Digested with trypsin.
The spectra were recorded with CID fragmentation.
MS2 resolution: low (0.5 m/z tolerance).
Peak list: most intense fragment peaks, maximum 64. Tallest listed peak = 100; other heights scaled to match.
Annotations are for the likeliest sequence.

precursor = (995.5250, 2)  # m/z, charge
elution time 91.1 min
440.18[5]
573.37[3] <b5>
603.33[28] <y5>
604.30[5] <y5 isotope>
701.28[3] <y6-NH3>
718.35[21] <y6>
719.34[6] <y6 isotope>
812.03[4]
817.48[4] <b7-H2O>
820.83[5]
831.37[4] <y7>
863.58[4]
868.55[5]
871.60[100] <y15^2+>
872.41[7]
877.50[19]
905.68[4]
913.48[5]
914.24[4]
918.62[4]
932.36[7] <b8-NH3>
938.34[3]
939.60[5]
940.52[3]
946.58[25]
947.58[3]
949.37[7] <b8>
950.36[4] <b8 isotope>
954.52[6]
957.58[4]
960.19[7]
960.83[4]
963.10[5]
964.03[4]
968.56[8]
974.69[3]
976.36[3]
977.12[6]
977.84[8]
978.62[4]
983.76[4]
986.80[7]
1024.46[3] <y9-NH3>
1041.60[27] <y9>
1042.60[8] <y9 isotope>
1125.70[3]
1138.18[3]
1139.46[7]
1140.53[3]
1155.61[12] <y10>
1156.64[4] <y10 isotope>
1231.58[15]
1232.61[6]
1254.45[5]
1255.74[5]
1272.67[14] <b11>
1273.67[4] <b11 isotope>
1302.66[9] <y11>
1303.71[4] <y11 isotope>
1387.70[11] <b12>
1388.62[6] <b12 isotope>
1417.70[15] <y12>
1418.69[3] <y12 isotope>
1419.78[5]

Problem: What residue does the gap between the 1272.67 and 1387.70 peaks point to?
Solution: It works out to 115.03, which fits aspartate (D) (residue mass 115.03).

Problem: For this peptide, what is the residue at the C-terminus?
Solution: That is arginine (R).

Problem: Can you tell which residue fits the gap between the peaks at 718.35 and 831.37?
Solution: The spacing of 113.02 matches leucine or isoleucine (L/I), whose residue mass is 113.08.

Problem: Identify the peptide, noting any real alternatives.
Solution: FTPNIDFNPLIDPLFAR
Confidence in the match: 0.99